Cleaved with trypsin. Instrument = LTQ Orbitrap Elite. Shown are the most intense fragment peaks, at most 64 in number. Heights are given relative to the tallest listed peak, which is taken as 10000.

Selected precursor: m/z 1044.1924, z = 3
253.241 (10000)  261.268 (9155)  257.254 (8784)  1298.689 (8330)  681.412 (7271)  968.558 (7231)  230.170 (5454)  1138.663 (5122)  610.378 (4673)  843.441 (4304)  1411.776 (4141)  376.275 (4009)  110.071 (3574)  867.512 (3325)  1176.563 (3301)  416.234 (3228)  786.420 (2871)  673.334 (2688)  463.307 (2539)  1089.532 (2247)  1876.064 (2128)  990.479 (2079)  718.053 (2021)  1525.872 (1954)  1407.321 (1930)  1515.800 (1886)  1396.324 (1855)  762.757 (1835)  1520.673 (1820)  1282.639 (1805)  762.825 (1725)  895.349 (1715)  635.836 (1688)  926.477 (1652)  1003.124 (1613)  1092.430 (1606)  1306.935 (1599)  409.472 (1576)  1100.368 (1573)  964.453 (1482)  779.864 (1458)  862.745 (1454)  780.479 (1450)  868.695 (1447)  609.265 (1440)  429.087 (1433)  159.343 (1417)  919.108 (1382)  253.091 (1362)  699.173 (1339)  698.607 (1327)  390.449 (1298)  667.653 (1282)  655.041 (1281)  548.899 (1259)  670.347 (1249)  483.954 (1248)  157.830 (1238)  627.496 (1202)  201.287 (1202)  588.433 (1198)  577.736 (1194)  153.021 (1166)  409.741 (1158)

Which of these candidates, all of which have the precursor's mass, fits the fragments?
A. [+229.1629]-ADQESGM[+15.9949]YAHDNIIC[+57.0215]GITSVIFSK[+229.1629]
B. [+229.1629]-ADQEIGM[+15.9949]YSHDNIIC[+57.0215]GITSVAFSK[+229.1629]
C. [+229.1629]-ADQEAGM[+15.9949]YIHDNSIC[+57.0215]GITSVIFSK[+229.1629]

The answer is B. How many b and y ions match? 5 for A, 15 for B and 5 for C.

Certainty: very strong
Fragment annotation:
  376.275 y1
  463.307 y2
  610.378 y3
  681.412 y4
  780.479 y5
  867.512 y6
  968.558 y7
  1138.663 y9
  1298.689 y10
  1411.776 y11
  416.234 b2
  673.334 b4
  786.420 b5
  843.441 b6
  990.479 b7
  926.477 b7-CH4SO
  1089.532 b8-CH4SO
  110.071 Imm-H
  230.170 whole tag